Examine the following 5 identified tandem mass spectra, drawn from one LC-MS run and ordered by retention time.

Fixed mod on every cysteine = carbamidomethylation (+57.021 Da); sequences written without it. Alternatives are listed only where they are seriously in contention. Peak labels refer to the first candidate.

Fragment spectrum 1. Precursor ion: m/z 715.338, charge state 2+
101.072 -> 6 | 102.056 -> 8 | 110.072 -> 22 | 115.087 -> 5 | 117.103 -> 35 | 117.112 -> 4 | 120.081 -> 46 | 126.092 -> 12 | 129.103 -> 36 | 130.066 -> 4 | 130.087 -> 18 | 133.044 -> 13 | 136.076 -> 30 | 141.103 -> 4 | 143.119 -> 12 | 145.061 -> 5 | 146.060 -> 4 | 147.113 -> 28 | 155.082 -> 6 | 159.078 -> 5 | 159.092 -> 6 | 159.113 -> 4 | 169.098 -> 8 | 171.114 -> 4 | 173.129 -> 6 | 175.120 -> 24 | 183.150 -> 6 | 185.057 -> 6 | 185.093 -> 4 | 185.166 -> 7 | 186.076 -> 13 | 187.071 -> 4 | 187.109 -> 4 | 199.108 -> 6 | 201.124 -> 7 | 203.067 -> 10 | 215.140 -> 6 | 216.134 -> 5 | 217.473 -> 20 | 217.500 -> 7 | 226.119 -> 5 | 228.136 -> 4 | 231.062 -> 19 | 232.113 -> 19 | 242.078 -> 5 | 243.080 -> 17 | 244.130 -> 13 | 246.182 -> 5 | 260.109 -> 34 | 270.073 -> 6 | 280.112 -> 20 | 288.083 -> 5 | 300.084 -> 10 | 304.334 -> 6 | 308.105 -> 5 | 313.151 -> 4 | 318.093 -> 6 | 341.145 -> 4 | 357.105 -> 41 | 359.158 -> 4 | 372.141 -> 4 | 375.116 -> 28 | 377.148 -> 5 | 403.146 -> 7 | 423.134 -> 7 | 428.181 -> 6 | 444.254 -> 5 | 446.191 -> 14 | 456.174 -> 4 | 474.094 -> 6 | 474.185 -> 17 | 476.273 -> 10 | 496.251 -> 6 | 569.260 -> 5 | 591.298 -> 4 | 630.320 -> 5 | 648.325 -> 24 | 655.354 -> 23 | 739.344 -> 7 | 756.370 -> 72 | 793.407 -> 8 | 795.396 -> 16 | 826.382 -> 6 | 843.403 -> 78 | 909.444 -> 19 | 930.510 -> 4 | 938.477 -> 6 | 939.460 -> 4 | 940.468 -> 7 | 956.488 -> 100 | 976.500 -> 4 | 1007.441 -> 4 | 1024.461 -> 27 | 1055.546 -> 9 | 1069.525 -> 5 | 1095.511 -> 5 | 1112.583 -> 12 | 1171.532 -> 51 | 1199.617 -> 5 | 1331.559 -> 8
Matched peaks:
956.488 → y8
843.403 → y7
756.370 → y6
120.081 → imm. F
357.105 → b4-H2O
136.076 → imm. Y
375.116 → b4
175.120 → y1
231.062 → b2
474.185 → b5
446.191 → a5
244.130 → int(SGV)
1112.583 → y10
300.084 → b3-H2O
203.067 → a2
1055.546 → y9
201.124 → int(LS)
739.344 → y6-NH3
826.382 → y7-NH3
938.477 → y8-H2O
173.129 → int(LS-CO)
318.093 → b3
496.251 → y4
226.119 → int(SGV-H2O)
145.061 → int(SG)
569.260 → b6-H2O
1199.617 → y11
185.093 → int(SP)
939.460 → y8-NH3
456.174 → b5-H2O
359.158 → int(DSGV)
591.298 → y11-H2O++
Sequences that fit: {"DDSGVLSPYSFSR": "99%"}
Modified residues: none
Molecular formula: C62H92N16O23
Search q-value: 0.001
Order not fixed by the main ion series: P8-Y9, S10-S12

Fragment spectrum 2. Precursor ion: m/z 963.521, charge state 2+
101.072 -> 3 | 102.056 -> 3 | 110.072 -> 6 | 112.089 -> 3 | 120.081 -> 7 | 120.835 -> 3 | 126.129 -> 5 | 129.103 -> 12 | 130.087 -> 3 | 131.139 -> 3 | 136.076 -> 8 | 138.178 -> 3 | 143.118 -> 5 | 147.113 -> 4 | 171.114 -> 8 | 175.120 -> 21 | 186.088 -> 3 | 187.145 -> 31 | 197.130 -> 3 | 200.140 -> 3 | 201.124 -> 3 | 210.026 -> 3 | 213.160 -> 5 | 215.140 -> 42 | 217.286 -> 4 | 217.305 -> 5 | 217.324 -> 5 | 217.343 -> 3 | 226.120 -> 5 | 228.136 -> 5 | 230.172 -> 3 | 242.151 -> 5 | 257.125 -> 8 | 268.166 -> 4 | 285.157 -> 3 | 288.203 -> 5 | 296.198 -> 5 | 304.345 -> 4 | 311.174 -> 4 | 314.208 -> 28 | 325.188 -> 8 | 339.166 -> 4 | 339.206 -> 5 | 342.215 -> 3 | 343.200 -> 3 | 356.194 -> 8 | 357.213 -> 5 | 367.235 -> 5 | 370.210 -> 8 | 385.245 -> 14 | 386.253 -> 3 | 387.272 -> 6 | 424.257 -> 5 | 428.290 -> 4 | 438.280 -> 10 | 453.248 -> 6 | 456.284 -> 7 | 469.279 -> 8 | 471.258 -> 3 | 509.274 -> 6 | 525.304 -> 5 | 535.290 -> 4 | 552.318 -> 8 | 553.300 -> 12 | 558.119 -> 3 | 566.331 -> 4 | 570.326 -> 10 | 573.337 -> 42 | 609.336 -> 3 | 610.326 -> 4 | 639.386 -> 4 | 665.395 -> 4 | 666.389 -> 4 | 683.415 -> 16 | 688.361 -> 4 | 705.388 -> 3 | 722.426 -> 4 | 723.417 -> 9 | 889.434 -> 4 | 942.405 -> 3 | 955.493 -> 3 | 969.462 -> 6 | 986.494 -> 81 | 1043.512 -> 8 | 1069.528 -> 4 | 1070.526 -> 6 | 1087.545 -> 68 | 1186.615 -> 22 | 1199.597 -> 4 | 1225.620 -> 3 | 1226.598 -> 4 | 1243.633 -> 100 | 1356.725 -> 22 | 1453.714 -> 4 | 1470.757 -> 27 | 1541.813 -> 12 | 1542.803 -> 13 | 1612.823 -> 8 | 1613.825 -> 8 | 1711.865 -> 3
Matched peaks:
1243.633 → y12
986.494 → y9
1087.545 → y10
215.140 → b2
573.337 → y5
187.145 → a2
314.208 → b3
1470.757 → y14
1356.725 → y13
1186.615 → y11
175.120 → y1
683.415 → b7
385.245 → b4
1542.803 → y15 isotope
1541.813 → y15
553.300 → b6-NH3
570.326 → b6
438.280 → b5-H2O
723.417 → b8-NH3
257.125 → int(AAN)
1613.825 → y16 isotope
370.210 → int(AANL)
171.114 → int(VA)
356.194 → int(VAAN)
552.318 → b6-H2O
1612.823 → y16
456.284 → b5
1070.526 → y10-NH3
969.462 → y9-NH3
387.272 → y3
143.118 → int(VA-CO)
367.235 → b4-H2O
288.203 → y2
228.136 → int(NL)
242.151 → int(VAA)
213.160 → int(IV)
296.198 → b3-H2O
665.395 → b7-H2O
889.434 → y8
666.389 → b7-NH3
1226.598 → y12-NH3
1069.528 → y10-H2O
688.361 → y6
722.426 → b8-H2O
1453.714 → y14-NH3
428.290 → a5
186.088 → int(AN)
200.140 → int(NL-CO)
386.253 → b4 isotope
201.124 → int(VT)
112.089 → imm. R-NH3
102.056 → imm. E
1225.620 → y12-H2O
197.130 → b2-H2O
285.157 → int(NLG)
Sequences that fit: {"TIVAANLGVTPSNDGEVIR": "99%"}
Modified residues: none
Molecular formula: C82H140N24O29
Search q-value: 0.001
Order not fixed by the main ion series: T1-I2, S12-N13, G15-E16

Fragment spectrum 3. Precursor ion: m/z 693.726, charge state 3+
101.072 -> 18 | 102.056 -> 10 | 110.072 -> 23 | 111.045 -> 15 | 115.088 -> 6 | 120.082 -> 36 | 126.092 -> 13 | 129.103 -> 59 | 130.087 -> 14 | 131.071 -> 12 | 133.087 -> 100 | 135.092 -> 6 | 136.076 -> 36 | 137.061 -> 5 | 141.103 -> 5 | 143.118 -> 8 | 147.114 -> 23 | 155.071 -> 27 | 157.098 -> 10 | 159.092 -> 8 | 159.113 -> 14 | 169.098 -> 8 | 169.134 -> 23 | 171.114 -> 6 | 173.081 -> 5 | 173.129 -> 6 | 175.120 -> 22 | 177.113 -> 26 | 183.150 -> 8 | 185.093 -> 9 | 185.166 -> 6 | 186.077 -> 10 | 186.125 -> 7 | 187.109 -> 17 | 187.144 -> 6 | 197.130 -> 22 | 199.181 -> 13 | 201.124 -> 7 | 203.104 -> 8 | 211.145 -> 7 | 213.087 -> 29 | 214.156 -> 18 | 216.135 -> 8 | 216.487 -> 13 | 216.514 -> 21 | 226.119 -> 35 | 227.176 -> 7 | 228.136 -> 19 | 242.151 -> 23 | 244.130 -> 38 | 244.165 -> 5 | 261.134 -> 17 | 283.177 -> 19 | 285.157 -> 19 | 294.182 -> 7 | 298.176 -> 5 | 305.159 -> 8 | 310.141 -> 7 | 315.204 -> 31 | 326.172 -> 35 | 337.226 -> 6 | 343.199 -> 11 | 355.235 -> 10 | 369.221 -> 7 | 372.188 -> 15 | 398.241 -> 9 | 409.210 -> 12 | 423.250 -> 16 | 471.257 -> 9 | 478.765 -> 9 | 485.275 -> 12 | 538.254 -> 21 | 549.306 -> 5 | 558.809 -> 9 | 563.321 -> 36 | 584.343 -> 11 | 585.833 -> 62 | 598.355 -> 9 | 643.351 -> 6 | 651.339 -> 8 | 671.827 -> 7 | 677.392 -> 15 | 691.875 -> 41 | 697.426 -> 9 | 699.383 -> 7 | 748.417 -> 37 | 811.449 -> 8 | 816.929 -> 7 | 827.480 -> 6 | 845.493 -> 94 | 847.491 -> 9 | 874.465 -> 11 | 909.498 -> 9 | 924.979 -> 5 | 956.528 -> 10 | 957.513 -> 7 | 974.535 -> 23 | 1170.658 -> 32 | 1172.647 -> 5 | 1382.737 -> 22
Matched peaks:
845.493 → y8
585.833 → y11++
129.103 → y1-H2O
691.875 → y13++
244.130 → b3
563.321 → y5
120.082 → imm. F
226.119 → b3-H2O
326.172 → int(LPD)
1170.658 → y11
315.204 → a4
974.535 → y9
147.114 → y1
1382.737 → y13
538.254 → int(PDPVE)
283.177 → int(PGK)
285.157 → int(GVQ)
101.072 → imm. Q
187.109 → b2
423.250 → y8++
372.188 → int(SGVQ)
159.113 → a2
130.087 → y1-NH3
409.210 → int(PDPV)
584.343 → b6
343.199 → b4
956.528 → y9-H2O
355.235 → int(QIL)
102.056 → imm. E
478.765 → y9-H2O++
471.257 → b5
398.241 → int(GVQI)
697.426 → b7
169.098 → b2-H2O
216.135 → a3
310.141 → int(PDP)
294.182 → y2
957.513 → y9-NH3
827.480 → y8-H2O
643.351 → y12++
Sequences that fit: {"VSGVQILPDPVEPGKPATFK": "99%"}
Modified residues: none
Molecular formula: C96H155N23O28
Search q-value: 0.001
Order not fixed by the main ion series: V1-S2, P10-V11, P13-K15, P16-T18

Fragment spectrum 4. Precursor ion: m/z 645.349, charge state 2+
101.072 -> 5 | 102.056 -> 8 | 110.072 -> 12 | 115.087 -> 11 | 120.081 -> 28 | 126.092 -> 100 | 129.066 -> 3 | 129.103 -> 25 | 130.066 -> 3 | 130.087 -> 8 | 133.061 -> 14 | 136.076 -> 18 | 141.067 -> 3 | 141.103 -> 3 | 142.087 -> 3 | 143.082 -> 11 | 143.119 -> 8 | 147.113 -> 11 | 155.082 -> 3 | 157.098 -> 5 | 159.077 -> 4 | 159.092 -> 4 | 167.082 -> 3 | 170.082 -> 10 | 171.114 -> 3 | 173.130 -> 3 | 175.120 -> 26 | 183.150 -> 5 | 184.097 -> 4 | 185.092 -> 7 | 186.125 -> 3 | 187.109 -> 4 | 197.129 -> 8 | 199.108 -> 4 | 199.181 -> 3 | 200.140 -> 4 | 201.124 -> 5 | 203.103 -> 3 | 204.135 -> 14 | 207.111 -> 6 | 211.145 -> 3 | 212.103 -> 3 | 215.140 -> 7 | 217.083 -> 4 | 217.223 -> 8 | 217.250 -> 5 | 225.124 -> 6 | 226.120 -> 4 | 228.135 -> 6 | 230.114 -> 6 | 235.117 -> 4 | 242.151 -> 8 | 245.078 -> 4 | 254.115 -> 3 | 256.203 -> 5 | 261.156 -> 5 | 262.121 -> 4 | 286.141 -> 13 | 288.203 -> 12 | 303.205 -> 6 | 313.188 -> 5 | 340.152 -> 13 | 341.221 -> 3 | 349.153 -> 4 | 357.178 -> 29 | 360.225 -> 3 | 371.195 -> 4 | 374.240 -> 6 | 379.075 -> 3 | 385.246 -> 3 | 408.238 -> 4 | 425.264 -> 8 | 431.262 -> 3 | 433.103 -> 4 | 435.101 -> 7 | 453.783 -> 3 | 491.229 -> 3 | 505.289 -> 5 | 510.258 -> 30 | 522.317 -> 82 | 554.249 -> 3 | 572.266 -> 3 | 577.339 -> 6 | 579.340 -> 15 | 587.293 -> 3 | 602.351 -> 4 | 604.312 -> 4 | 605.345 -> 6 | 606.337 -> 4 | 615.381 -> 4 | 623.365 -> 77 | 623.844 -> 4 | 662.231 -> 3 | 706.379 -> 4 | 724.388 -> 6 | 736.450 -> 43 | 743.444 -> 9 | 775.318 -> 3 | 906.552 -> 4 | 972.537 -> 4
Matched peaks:
522.317 → y4
623.365 → y5
736.450 → y6
175.120 → y1
340.152 → b3
110.072 → imm. H
288.203 → y2
425.264 → y3
197.129 → a2
225.124 → b2
207.111 → b2-H2O
505.289 → y4-NH3
101.072 → imm. Q
606.337 → y5-NH3
408.238 → y3-NH3
554.249 → b4
Sequences that fit: {"[Gln->pyro-Glu]-QLDK[Malonyl]ITPHLR": "99%"}
Modified residues: cyclisation to pyroglutamate on the N-terminus and malonylation on K4
Molecular formula: C57H92N16O18
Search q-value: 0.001
Order not fixed by the main ion series: Q1-L2

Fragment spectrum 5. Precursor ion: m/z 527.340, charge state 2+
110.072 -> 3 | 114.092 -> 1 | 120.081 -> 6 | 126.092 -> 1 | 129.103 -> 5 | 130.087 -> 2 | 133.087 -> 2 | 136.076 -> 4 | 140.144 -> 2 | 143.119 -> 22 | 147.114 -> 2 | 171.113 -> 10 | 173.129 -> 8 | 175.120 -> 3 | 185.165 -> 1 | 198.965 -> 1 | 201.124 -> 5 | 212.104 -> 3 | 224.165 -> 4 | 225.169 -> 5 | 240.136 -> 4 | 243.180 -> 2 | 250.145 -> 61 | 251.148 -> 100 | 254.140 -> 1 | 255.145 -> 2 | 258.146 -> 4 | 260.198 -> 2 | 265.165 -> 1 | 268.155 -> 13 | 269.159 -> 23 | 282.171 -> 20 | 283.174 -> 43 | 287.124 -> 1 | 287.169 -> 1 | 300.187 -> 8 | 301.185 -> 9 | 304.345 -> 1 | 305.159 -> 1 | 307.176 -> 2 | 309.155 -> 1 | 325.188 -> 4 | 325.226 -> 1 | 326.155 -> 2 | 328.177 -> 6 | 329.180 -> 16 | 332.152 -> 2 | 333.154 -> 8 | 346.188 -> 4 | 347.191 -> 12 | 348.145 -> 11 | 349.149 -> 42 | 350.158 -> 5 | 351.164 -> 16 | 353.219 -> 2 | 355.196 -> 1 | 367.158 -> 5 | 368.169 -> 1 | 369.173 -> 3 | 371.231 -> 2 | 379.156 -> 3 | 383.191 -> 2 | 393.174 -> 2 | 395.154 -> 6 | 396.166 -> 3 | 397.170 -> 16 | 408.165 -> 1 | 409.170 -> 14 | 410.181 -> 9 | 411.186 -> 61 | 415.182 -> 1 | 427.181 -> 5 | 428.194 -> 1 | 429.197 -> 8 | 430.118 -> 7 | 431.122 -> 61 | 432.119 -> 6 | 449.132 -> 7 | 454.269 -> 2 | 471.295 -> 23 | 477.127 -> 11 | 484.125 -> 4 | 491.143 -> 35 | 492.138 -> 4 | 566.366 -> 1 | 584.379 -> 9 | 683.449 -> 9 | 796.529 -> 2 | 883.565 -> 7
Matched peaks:
471.295 → y4
143.119 → a2
171.113 → b2
584.379 → y5
683.449 → y6
883.565 → y8
129.103 → y1-H2O
240.136 → b3-H2O
258.146 → b3
147.114 → y1
353.219 → b4-H2O
796.529 → y7
454.269 → y4-NH3
130.087 → y1-NH3
260.198 → y2
371.231 → b4
Sequences that fit: {"AVSLVLPNLK": "90%"}
Modified residues: none
Molecular formula: C49H88N12O13
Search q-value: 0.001
Order not fixed by the main ion series: A1-V2, P7-N8

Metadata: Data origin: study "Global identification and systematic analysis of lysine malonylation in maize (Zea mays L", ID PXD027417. The specimen is from Zea mays. Qualitative survey of lysine malonylation in maize young leaves. Leaf protein pooled from three plants was digested, fractionated and enriched with an anti-malonyllysine antibody, then analysed by LC-MS/MS to map malonylation sites; there is no comparison between conditions. Sample conditions: strain: Qingnong-11; material: young leaves; time: four-leaf stage; setting: greenhouse, 25 °C; extract: anti-malonyllysine antibody enrichment of tryptic peptides. Proteolysis was carried out with trypsin. The measurements used Q Exactive Plus as the mass spectrometer and HCD for fragmentation.